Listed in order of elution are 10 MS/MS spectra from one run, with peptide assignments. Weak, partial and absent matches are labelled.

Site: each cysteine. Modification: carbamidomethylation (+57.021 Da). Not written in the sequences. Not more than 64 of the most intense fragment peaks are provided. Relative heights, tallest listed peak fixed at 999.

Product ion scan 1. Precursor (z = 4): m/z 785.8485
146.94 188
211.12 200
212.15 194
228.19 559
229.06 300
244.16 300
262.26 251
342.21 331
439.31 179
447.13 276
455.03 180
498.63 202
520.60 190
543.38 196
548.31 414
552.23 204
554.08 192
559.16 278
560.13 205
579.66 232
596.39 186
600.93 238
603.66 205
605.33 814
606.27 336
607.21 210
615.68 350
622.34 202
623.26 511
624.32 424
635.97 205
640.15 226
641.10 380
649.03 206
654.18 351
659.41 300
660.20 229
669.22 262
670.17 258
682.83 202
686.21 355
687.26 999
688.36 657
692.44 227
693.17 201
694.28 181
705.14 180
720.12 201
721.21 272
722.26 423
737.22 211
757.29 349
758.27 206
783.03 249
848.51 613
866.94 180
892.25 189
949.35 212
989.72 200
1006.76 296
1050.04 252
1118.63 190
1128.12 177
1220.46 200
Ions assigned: 211.12 = b2-17 | 228.19 = b2 | 244.16 = y2-18 | 262.26 = y2 | 342.21 = b3 | 439.31 = b4 | 447.13 = y4 | 548.31 = y5 | 605.33 = y6 | 606.27 = y6 isotope | 622.34 = b6-18 or b12^2 | 848.51 = y8 or y16^2 | 949.35 = y18^2
Candidate: LNNPNSNNSSSNNSNQDTSSSKQDGTANDK selected as M+1 0.90
Bond coverage: 8 of 29 | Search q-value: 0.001

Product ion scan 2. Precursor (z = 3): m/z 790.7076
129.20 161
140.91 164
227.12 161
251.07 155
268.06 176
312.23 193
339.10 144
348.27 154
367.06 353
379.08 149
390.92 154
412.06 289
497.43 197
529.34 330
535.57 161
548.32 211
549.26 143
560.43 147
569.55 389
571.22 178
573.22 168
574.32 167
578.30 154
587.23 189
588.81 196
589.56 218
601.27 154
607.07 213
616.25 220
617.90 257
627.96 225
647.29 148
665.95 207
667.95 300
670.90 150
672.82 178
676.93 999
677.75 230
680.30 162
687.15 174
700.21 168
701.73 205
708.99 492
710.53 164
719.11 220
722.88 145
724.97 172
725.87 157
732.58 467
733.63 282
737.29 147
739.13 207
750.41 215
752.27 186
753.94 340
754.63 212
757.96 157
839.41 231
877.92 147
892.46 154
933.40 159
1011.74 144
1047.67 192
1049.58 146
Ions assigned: 367.06 = y8^2 | 497.43 = b10-98^2 | 548.32 = y6 | 569.55 = b12-98^2 | 708.99 = b23^3 | 719.11 = b15^2 | 732.58 = y8 or b24^3 | 757.96 = p-98^3 | 933.40 = y10 | 1047.67 = y12
Candidate: KRPTS[+79.9663]PSISGSGSGGNSPSSSAGAR selected as M+1 0.10 or KRPTSPSISGSGS[+79.9663]GGNSPSSSAGAR selected as M+1 0.10 or KRPTSPSISGSGSGGNS[+79.9663]PSSSAGAR selected as M+1 0.10

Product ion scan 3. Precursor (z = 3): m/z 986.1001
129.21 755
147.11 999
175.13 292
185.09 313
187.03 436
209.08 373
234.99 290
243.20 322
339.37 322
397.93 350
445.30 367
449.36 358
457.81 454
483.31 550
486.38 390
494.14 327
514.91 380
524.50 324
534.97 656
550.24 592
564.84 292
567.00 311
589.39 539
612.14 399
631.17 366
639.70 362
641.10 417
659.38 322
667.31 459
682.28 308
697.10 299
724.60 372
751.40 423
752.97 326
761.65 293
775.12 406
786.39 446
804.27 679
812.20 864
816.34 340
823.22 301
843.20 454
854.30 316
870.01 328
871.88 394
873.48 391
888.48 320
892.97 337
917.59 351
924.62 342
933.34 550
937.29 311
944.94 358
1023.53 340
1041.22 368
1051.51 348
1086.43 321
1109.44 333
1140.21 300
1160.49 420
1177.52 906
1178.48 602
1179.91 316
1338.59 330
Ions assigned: 129.21 = a1 or y1-18 | 147.11 = y1 | 243.20 = b5-98^2 or y3-18 | 449.36 = y5 | 457.81 = b8^2 | 486.38 = b9^2 | 550.24 = y6 | 697.10 = b15-98^2 | 751.40 = y8 | 816.34 = b8-98 | 873.48 = b9-98 | 1023.53 = y11 | 1177.52 = y13 | 1178.48 = y13 isotope
Candidate: RT[+79.9663]SSASLMGSSSDGSVSTPGSNASNTTSGGK selected as M+1 0.40 or RTSSAS[+79.9663]LMGSSSDGSVSTPGSNASNTTSGGK selected as M+1 0.25 or RTSS[+79.9663]ASLMGSSSDGSVSTPGSNASNTTSGGK selected as M+1 0.10 or RTS[+79.9663]SASLMGSSSDGSVSTPGSNASNTTSGGK selected as M+1 0.10

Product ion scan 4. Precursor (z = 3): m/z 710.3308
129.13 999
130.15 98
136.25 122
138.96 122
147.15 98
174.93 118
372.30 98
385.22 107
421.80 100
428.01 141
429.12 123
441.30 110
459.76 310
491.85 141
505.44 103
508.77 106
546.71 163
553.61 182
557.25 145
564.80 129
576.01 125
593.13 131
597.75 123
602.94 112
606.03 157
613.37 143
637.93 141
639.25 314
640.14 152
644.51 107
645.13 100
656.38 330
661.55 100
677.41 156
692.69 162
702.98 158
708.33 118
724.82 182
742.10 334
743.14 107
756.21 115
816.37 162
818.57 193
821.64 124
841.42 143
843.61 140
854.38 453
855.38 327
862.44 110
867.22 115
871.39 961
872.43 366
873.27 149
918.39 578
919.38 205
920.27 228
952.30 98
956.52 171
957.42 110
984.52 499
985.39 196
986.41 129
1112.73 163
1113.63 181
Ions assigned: 129.13 = y1-18 | 147.15 = y1 | 385.22 = b3 | 459.76 = y8-98^2 | 508.77 = y8^2 | 557.25 = b9^2 | 593.13 = y5-98 | 613.37 = b5 | 639.25 = y16-98^3 | 677.41 = p-98^3 | 708.33 = y6-98 | 854.38 = b7-17 | 871.39 = b7 | 984.52 = b8 | 985.39 = b8 isotope | 1112.73 = b9
Candidate: DLRVEEEIKPLDDM[+15.9949]DS[+79.9663]K selected as M+1 0.99
Bond coverage: 6 of 16 | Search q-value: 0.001

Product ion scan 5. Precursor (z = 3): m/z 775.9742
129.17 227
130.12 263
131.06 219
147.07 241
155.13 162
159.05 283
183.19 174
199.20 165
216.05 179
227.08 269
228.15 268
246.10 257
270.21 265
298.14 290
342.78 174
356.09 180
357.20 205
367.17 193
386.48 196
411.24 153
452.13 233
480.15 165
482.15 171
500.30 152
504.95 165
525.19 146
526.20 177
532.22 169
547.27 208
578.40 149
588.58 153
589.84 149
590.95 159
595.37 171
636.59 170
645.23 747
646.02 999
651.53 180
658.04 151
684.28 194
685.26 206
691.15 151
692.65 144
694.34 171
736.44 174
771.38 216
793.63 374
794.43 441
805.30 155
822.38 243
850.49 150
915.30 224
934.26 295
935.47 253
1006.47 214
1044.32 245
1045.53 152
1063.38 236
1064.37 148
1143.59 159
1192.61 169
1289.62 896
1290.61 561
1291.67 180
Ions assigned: 147.07 = y1 | 159.05 = b2 | 246.10 = y2 | 298.14 = a3 | 342.78 = y6^2 | 357.20 = y3-18 | 532.22 = y9^2 | 547.27 = y5 | 645.23 = y11^2 | 684.28 = y6 | 736.44 = y13-98^2 | 771.38 = y7 | 793.63 = y14-98^2 | 850.49 = y15-98^2 | 1063.38 = y9 | 1064.37 = y9 isotope | 1192.61 = y10 | 1289.62 = y11 | 1290.61 = y11 isotope
Candidate: GTS[+79.9663]DSLDS[+79.9663]IPEEYSHGDEVK selected as M+1 0.55 or GTSDS[+79.9663]LDS[+79.9663]IPEEYSHGDEVK selected as M+1 0.35 or GT[+79.9663]SDSLDS[+79.9663]IPEEYSHGDEVK selected as M+1 0.05

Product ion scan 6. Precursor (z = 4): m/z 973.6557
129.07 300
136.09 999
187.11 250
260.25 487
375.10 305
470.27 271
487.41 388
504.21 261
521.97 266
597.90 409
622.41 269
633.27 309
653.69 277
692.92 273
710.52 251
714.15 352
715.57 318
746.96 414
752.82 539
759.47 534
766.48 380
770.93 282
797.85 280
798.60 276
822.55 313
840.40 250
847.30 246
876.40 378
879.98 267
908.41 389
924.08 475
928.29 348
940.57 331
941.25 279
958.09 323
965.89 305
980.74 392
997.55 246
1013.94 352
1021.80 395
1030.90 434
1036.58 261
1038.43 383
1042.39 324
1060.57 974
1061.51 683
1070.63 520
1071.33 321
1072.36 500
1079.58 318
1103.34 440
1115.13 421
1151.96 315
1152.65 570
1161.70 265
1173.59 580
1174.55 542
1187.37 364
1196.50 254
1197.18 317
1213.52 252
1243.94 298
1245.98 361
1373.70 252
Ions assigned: 136.09 = immonium Y | 260.25 = y2 | 487.41 = y8^2 | 504.21 = y4 | 633.27 = y5 | 653.69 = b11-98^2 | 752.82 = b18^3 | 876.40 = y7 | 940.57 = b16-98^2 | 1060.57 = y9 | 1061.51 = y9 isotope | 1072.36 = y18^2 | 1079.58 = b18-98^2 | 1173.59 = y10 | 1174.55 = y10 isotope | 1243.94 = y21^2 | 1373.70 = y12
Candidate: EAEHMNDRS[+79.9663]S[+79.9663]SKSQDDDYYVSLLSPNEEEDIK selected as M+1 0.25 or EAEHMNDRS[+79.9663]SS[+79.9663]KSQDDDYYVSLLSPNEEEDIK selected as M+1 0.20 or EAEHMNDRSS[+79.9663]S[+79.9663]KSQDDDYYVSLLSPNEEEDIK selected as M+1 0.20

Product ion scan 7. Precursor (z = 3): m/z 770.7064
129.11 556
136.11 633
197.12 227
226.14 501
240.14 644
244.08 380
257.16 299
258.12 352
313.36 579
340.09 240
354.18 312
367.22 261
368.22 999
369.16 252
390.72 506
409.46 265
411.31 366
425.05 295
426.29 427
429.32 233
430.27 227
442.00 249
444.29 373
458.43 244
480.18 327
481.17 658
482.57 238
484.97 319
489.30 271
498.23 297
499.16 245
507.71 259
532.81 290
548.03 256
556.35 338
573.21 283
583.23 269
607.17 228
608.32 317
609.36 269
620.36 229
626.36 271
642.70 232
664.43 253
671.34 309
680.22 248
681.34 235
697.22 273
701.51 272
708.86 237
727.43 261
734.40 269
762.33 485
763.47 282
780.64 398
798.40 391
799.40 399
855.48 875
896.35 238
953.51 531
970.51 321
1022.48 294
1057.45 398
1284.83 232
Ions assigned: 129.11 = y1-18 | 226.14 = y2-18 | 240.14 = b2-17 | 244.08 = y2 | 257.16 = b2 | 367.22 = b3-18 | 368.22 = b3-17 | 369.16 = b3-17 isotope | 411.31 = y3 | 426.29 = y4-98 | 498.23 = b4 | 608.32 = b5-18 | 626.36 = b5 | 671.34 = y5 | 701.51 = y6-98 | 798.40 = b7 | 799.40 = y6 | 855.48 = y8-98 | 896.35 = y7 | 953.51 = y8 | 970.51 = y9-98 | 1022.48 = b9-18
Candidate: QQQLQATLENSDGPQFLS[+79.9663]PK selected as M+1 0.99
Bond coverage: 10 of 19 | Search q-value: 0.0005

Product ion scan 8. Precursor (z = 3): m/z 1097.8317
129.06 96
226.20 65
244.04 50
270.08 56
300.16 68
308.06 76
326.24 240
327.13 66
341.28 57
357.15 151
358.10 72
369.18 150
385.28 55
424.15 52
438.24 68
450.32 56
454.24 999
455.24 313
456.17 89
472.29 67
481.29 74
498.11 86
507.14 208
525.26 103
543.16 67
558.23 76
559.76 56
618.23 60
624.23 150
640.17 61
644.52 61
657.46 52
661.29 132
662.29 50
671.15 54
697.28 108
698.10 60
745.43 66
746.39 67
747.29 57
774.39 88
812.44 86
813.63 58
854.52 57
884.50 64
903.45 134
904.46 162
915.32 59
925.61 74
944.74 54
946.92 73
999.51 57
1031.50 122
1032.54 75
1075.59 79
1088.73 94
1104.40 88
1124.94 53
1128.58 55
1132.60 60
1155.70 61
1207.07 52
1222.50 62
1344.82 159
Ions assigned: 129.06 = y1-18 | 270.08 = b2 | 357.15 = y3 | 385.28 = b3 | 454.24 = y4 | 455.24 = y4 isotope | 481.29 = b4-17 | 498.11 = b4 | 618.23 = y12^2 | 661.29 = b5 | 662.29 = b5 isotope | 697.28 = y7 | 698.10 = y7 isotope | 746.39 = a6 | 774.39 = b6 | 812.44 = y8 | 813.63 = y8 isotope | 903.45 = b7 | 1031.50 = b8 | 1032.54 = b8 isotope | 1132.60 = b9
Candidate: LRDLYLEQTESDSDFDEGS[+79.9663]QAN[+0.9840]GSVPPLK 0.90
Bond coverage: 13 of 28

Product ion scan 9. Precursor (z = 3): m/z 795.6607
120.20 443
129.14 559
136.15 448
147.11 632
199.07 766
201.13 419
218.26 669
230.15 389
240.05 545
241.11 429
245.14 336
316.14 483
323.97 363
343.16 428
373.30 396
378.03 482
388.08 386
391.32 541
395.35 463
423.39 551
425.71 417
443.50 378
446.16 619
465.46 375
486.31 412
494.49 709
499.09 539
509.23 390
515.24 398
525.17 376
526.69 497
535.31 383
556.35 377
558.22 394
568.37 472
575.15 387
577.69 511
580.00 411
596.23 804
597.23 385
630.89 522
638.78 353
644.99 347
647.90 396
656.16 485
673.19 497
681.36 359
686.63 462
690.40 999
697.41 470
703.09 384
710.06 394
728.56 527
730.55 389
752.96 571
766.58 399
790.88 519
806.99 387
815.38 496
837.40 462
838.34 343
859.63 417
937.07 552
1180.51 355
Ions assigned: 120.20 = immonium F | 147.11 = y1 | 218.26 = y2 | 230.15 = a2 | 575.15 = y5 | 647.90 = y11^2 | 690.40 = y6 | 837.40 = y7 | 1180.51 = y10
Candidate: EQFSSESS[+79.9663]GANDEVFDDLEAK selected as M+1 0.30 or EQFSSES[+79.9663]SGANDEVFDDLEAK selected as M+1 0.30 or EQFSS[+79.9663]ESSGANDEVFDDLEAK selected as M+1 0.15 or EQFS[+79.9663]SESSGANDEVFDDLEAK selected as M+1 0.15

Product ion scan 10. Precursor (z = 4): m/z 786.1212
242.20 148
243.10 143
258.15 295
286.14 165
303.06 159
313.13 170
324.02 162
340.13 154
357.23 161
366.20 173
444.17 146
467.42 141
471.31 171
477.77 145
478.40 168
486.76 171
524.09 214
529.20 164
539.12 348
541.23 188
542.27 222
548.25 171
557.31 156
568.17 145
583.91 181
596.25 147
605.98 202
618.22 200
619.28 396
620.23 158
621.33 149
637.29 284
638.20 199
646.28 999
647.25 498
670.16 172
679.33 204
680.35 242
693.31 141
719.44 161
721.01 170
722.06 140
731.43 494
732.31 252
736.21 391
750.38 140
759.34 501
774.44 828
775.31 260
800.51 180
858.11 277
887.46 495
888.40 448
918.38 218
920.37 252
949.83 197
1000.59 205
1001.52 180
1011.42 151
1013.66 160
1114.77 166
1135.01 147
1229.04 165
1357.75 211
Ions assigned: 303.06 = b2-17 | 324.02 = b6^2 | 444.17 = b8^2 or y7^2 | 478.40 = b4 | 557.31 = b5-18 or y9^2 | 619.28 = y5-18 | 620.23 = y5-18 isotope | 637.29 = y5 | 646.28 = b6 | 647.25 = b6 isotope | 679.33 = y11^2 | 731.43 = a7 | 736.21 = y12^2 | 759.34 = b7 | 774.44 = y6 | 775.31 = y6 isotope | 800.51 = y13^2 | 887.46 = y7 or b8 | 1000.59 = y8 | 1135.01 = b20-98^2 | 1357.75 = y11
Candidate: YRTGPAIQEES[+79.9663]DNEIEDLLIHNFNSR selected as M+1 0.98
Bond coverage: 9 of 25 | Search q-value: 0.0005

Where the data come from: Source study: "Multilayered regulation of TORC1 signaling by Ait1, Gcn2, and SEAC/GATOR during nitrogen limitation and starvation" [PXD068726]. The sample derives from Saccharomyces cerevisiae. The digestion used trypsin. Run on Orbitrap Fusion Lumos. The fragment scans are low resolution (about ±0.5 m/z).